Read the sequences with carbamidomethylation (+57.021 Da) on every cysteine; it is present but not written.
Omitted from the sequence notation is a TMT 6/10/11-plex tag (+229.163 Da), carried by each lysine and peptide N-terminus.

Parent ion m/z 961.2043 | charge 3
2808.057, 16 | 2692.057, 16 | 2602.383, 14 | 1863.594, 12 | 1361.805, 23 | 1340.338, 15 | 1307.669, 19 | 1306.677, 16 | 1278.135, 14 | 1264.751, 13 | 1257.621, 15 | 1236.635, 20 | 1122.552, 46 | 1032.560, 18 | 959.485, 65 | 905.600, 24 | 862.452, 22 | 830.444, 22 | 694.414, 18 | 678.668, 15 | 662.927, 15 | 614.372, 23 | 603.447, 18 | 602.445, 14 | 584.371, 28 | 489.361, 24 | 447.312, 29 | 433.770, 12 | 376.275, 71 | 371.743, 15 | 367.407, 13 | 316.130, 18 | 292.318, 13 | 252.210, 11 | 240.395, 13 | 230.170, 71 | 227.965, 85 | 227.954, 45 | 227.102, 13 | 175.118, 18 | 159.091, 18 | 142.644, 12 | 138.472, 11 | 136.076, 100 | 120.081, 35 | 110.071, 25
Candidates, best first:
* AELATDEYLALTPVMEGFVILK	99%
Modifications: only the fixed ones; Calculated monoisotopic mass: 2880.5964 Da; Backbone bonds with an ion: 11 of 21; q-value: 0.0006; Taxon: Drosophila melanogaster; Measured neutral mass: 2880.591 Da
Ions assigned: 376.275 (y1), 489.361 (y2), 602.445 (y3), 905.600 (y6), 1264.751 (y9), 1361.805 (y10), 614.372 (b4), 830.444 (b6), 959.485 (b7), 1122.552 (b8), 1306.677 (b10), 120.081 (imm(F)), 136.076 (imm(Y)), 230.170 (intact tag), 1307.669 (b10 iso1)

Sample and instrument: Species: Drosophila melanogaster. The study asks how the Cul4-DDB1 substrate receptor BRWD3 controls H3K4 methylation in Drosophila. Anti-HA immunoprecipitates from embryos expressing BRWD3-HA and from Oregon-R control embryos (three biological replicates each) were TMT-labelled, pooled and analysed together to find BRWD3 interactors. The sample: material: embryos; time: 18-24 h after egg laying; extract: anti-HA immunoprecipitation; mixed conditions: BRWD3-HA IP and Oregon-R control IP, 3 replicates each. Digested with trypsin. Acquisition details: instrument Orbitrap Fusion, fragmentation HCD.